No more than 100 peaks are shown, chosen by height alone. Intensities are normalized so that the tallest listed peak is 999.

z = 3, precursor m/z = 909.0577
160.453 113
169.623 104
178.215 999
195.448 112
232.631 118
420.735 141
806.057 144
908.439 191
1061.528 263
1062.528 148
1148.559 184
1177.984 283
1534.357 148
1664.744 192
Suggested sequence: EK(+114.04)TYSEC(+57.02)EDGTYSPEISWHHR [0.60]
Observed mass: 2724.151 Da
Marked peaks: y8 at 1061.528; y9 at 1148.559; y8 M+1 at 1062.528

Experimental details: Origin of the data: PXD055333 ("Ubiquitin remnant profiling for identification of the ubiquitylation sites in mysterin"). The sample comes from Homo sapiens. Experimental condition: strain: HEK293T; material: cells; genotype: mysterin RING finger mutant (H4014N) overexpression; extract: K-ε-GG ubiquitin remnant peptide enrichment. The sample was digested using trypsin. MS instrument: Orbitrap Fusion Lumos | fragmentation: HCD.